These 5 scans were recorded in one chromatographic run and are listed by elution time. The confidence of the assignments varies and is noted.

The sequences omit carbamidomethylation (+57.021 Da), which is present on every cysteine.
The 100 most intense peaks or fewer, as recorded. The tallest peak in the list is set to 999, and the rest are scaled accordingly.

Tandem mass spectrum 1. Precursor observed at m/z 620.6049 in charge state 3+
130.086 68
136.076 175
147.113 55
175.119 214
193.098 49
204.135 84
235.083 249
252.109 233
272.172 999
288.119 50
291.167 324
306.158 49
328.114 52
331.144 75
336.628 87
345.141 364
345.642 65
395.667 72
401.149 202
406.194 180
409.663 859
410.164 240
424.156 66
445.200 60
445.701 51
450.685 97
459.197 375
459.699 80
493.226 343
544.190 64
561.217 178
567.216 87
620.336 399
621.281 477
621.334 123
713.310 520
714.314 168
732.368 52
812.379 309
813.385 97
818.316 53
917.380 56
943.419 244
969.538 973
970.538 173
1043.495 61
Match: NHN(+0.98)GHQEVMVGYSDSGK
ID confidence: 95%
Molecular formula: C76H114N24O29S; Bonds covered: 13 of 16; Stretches of unproven order: N1-H2, N3-G4, G11-Y12
Annotated peaks: y1 (147.11), y2 (204.14), y3 (291.17), y4 (406.19), y5 (493.23), y7 (713.31), y8 (812.38), y9 (943.42), b2 (252.11), b4 (424.16), b5 (561.22), b6++ (345.14), b7 (818.32), b7++ (409.66), b8 (917.38), b8++ (459.20), y1-NH3 (130.09), b2-NH3 (235.08), b5-NH3 (544.19), b6-NH3++ (336.63), b7-NH3++ (401.15), b8-NH3++ (450.69), Imm-Y (136.08), b6++ iso1 (345.64), b7++ iso1 (410.16), b8++ iso1 (459.70), y7 iso1 (714.31), y8 iso1 (813.39)

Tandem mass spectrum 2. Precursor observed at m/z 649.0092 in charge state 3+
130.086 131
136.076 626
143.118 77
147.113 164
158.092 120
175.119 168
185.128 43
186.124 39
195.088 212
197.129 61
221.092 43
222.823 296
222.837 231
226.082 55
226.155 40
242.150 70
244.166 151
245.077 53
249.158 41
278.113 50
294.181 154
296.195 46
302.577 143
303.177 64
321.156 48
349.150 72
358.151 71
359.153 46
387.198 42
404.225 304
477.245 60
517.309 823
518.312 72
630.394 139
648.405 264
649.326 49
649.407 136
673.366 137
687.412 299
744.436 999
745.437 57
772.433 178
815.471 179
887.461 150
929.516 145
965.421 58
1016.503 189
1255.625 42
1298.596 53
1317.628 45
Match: YGGAKPVVDQ(+0.98)NAGGIITAGR
ID confidence: 90%
Molecular formula: C84H137N25O28; Bonds covered: 16 of 19; Protein: Membrane insertase YidC/Oxa/ALB C-terminal domain-containing protein (KK1_021818, A0A151TMD8); Stretches of unproven order: Y1-G2, P6-V7, A18-G19
Annotated peaks: y1 (175.12), y3 (303.18), y4 (404.23), y5 (517.31), y6 (630.39), y7 (687.41), y8 (744.44), y9 (815.47), y10 (929.52), b2 (221.09), b3 (278.11), b4 (349.15), b5 (477.25), b7 (673.37), b8 (772.43), b9 (887.46), b10 (1016.50), y1-NH3 (158.09), y4-NH3 (387.20), y13-NH3 (1255.63), b14-NH3 (1298.60), a4 (321.16), internal PV (197.13), internal KP (226.16), internal DQ(+0.98) (245.08), internal PVV (296.20), Imm-Y (136.08), y5 iso1 (518.31), y8 iso1 (745.44)

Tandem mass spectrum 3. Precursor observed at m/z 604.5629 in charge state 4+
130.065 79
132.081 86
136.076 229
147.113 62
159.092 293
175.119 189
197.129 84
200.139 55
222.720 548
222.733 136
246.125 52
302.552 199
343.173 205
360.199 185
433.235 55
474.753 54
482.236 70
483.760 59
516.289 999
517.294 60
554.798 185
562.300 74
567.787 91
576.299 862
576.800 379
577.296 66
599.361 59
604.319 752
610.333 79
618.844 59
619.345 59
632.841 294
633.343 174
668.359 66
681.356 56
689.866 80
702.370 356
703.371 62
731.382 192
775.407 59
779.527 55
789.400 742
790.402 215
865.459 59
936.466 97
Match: RLTGK(+43.01)HETANINTFSWGVANR
ID confidence: 75%
Competing matches: (+43.01)-RLTGKHETANINTFSWGVANR - 10%
Positional isomers that this scan does not fully resolve.
Protein: Glutamine synthetase (KK1_005408, A0A151U0G8)
Annotated peaks for the leading candidate: y1 (175.12), y3 (360.20), y5 (516.29), y6 (702.37), y7 (789.40), y8 (936.47), b5 (599.36), b7 (865.46), b7++ (433.24), b8++ (483.76), b10++ (576.30), b11++ (632.84), b12++ (689.87), y3-NH3 (343.17), b8-H2O++ (474.75), b10-NH3++ (567.79), b12-NH3++ (681.36), b13-H2O++ (731.38), Imm-W (159.09), y5 iso1 (517.29), b10++ iso1 (576.80), b10++ iso2 (577.30), b11++ iso1 (633.34), y6 iso1 (703.37), y7 iso1 (790.40)

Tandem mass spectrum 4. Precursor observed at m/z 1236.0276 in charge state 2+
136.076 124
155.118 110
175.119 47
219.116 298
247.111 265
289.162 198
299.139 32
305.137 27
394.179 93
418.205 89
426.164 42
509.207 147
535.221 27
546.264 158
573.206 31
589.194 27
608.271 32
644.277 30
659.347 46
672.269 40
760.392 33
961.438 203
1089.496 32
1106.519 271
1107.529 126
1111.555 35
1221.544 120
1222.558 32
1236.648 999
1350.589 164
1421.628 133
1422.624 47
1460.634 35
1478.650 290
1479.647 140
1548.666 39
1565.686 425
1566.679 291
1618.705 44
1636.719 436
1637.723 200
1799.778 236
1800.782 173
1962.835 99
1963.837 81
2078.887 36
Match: M(+15.99)VFDYYASGAEDQW(+31.99)TLQENR
ID confidence: 90%
Molecular formula: C107H151N27O39S; Bonds covered: 17 of 19; Protein: (S)-2-hydroxy-acid oxidase (KK1_014425, A0A151SW34); Stretches of unproven order: M1-V2, Q13-W14
Annotated peaks: y1 (175.12), y2 (289.16), y3 (418.21), y4 (546.26), y5 (659.35), y6 (760.39), y8 (1106.52), y9 (1221.54), y10 (1350.59), y11 (1421.63), y12 (1478.65), y13 (1565.69), y14 (1636.72), y15 (1799.78), y16 (1962.84), b2 (247.11), b3 (394.18), b4 (509.21), b5 (672.27), y7-NH3 (961.44), y8-NH3 (1089.50), y12-H2O (1460.63), y13-NH3 (1548.67), y14-H2O (1618.71), b5-CH4SO (608.27), a2 (219.12), a5 (644.28), internal FDY (426.16), Imm-Y (136.08), y8 iso1 (1107.53), y9 iso1 (1222.56), y11 iso1 (1422.62), y12 iso1 (1479.65), y13 iso1 (1566.68), y14 iso1 (1637.72), y15 iso1 (1800.78), y16 iso1 (1963.84)

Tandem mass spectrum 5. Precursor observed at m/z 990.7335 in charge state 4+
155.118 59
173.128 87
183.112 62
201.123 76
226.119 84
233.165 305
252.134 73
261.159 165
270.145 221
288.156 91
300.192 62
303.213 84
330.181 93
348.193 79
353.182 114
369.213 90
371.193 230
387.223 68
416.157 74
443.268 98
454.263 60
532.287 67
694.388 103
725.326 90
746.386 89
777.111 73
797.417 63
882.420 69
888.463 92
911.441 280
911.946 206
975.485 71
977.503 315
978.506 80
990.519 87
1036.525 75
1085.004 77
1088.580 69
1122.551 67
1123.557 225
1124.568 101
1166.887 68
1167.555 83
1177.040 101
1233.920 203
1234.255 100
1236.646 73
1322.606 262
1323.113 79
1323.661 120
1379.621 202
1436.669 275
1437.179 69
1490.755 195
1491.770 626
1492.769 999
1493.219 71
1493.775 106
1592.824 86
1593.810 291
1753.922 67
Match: FLSIVYDHIINPGHWTEDMRDEALEPADLYDRK isolated at M+1
ID confidence: 90%
Molecular formula: C178H264N46O55S; Bonds covered: 12 of 32; Protein: MPBQ/MBSQ family SAM-binding methyltransferase profile domain-containing protein (KK1_020968, A0A151UBL4); Stretches of unproven order: F1-L2, V5-H8, P12-H14, W15-D18, M19-E25, P26-D28, L29-D31, R32-K33
Annotated peaks: y2 (303.21), y5 (694.39), y8 (977.50), y15++ (911.44), y19++ (1177.04), y22++ (1322.61), y23++ (1379.62), y29+++ (1166.89), b2 (261.16), b3 (348.19), b8 (975.49), b9 (1088.58), b3-H2O (330.18), b4-H2O (443.27), a2 (233.17), internal SIV (300.19), internal YDH (416.16), y15++ iso1 (911.95), y8 iso1 (978.51), y22++ iso1 (1323.11)

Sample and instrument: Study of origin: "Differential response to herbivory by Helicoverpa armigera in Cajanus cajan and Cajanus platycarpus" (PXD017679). The sample under study is from Cajanus cajan. Sample conditions: material: leaf. Peptides were generated by digestion with trypsin. Mass spectrometer used: Q Exactive HF.